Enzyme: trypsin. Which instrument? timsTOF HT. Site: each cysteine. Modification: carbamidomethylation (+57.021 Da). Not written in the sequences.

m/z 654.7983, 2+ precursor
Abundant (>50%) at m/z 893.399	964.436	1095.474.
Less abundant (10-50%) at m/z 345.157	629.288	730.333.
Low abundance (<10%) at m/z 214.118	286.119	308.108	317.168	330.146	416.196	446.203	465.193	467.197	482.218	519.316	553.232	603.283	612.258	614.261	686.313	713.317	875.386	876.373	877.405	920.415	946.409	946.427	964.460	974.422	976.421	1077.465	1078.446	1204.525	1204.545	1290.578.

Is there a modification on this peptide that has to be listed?
None to report.

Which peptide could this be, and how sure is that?
- NVMAYTFCFR (confident)

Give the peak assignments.
- 214.12: b2
- 308.11: internal FC
- 345.16: b3
- 416.20: b4
- 465.19: y3-NH3
- 467.20: internal MAYT
- 482.22: y3
- 612.26: y4-NH3
- 629.29: y4
- 730.33: y5
- 875.39: y6-H2O
- 876.37: y6-NH3
- 893.40: y6
- 946.43: y7-H2O
- 964.44: y7
- 1077.47: y8-H2O
- 1078.45: y8-NH3
- 1095.47: y8